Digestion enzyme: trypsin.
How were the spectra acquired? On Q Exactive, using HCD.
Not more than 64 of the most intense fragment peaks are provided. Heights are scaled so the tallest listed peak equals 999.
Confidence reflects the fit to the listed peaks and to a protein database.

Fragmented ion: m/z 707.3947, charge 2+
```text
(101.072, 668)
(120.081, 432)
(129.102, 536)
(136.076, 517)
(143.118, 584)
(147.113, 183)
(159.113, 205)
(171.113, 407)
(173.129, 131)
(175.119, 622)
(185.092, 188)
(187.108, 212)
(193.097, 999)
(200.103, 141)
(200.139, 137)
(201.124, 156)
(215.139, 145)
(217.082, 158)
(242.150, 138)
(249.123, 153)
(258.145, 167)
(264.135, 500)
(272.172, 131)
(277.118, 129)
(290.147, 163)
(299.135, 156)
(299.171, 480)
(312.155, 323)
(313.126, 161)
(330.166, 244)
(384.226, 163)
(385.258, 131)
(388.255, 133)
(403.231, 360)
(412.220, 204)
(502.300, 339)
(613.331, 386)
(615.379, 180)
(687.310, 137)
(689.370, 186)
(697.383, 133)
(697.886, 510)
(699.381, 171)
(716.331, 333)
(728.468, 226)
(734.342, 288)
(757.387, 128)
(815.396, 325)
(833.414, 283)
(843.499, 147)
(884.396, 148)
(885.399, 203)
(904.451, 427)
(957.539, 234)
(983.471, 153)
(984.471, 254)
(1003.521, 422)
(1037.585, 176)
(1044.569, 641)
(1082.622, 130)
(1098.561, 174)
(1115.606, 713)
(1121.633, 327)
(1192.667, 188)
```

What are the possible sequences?
GLQASNDLLVLDR [good, 90%]

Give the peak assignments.
y1	175.119
y2	290.147
y3	403.231
y4	502.300
y5	615.379
y6	728.468
y7	843.499
y8	957.539
y9	1044.569
y10	1115.606
b2	171.113
b3	299.171
y11-H2O++	613.331
a2	143.118
Q immonium	101.072

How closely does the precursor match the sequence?
Using the theoretical m/z of 707.3884, one obtains an error of +8.8 ppm.

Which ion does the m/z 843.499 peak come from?
The ion y7 accounts for m/z 843.499: the last 7 residues (DLLVLDR), charge 1+.

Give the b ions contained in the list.
b2 and b3.